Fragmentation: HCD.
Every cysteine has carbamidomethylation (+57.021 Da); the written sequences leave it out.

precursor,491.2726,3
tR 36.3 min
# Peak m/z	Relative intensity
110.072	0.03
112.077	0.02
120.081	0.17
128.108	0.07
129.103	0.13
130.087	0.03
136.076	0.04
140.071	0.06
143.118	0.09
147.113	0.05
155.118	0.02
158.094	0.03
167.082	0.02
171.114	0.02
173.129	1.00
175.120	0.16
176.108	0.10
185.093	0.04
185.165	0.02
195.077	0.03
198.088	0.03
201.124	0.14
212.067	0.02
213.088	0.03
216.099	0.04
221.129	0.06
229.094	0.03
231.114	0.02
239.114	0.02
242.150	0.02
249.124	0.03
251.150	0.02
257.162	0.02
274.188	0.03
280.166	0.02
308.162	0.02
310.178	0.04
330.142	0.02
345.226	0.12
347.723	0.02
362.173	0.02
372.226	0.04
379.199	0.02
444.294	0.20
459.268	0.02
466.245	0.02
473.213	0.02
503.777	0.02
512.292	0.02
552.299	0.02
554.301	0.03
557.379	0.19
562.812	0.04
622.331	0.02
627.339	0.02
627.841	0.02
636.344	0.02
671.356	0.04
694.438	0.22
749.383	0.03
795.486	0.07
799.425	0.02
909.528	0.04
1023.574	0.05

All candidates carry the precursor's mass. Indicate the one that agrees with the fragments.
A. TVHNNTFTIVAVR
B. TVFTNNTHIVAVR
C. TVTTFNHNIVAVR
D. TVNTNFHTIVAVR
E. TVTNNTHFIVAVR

Answer: B

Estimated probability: 0.99
Fragment annotation:
mz,ion
175.120,y1
274.188,y2
345.226,y3
444.294,y4
557.379,y5
694.438,y6
347.723,y6(2+)
795.486,y7
909.528,y8
1023.574,y9
512.292,y9(2+)
562.812,y10(2+)
636.344,y11(2+)
201.124,b2
158.094,y1-NH3
257.162,y2-NH3
503.777,y9-NH3(2+)
554.301,y10-NH3(2+)
627.339,y11-H2O(2+)
627.841,y11-NH3(2+)
173.129,a2
143.118,int(VA-CO)
171.114,int(VA)
198.088,int(TN-H2O)
216.099,int(TN)
221.129,int(FT-CO)
229.094,int(NN)
231.114,int(FT-H2O)
239.114,int(TH)
249.124,int(FT)
251.150,int(HI)
330.142,int(TNN)
466.245,int(NTHI)
110.072,imm H
120.081,imm F